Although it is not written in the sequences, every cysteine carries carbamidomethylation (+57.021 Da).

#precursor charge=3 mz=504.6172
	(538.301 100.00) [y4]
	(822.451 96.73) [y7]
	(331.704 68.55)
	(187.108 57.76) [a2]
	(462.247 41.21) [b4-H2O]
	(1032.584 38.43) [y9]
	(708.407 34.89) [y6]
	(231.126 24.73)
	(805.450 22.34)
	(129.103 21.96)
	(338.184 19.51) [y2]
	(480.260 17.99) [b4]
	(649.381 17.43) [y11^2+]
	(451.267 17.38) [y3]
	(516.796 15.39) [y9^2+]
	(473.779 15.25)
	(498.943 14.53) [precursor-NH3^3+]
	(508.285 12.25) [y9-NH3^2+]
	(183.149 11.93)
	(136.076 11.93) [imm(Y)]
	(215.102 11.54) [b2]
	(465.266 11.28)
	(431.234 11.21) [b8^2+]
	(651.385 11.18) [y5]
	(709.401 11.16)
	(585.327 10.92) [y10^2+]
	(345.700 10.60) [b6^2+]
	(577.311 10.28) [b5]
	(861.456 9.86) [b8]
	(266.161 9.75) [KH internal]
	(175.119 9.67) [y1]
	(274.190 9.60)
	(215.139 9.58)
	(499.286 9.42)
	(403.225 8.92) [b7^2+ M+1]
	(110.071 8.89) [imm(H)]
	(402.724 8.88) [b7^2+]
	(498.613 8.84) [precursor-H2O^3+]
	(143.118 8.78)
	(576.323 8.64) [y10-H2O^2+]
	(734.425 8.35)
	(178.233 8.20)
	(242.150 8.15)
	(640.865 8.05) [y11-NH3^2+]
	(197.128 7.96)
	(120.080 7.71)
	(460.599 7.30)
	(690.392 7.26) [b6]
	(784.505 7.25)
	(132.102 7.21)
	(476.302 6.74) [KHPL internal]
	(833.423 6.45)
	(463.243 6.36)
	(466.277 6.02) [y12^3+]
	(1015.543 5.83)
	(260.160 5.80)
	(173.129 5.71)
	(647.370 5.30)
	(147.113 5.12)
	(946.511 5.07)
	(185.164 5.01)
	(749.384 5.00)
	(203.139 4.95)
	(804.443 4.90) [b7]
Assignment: DVKHPLNGLSLYR (prob. 99%)
PTMs: none | Monoisotopic mass: 1510.8256 Da | Share of listed intensity explained: 66% | Precursor neutral mass: 1510.830 Da

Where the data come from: Digested with trypsin. The spectra come from Orbitrap Fusion Lumos, and fragmentation was by HCD.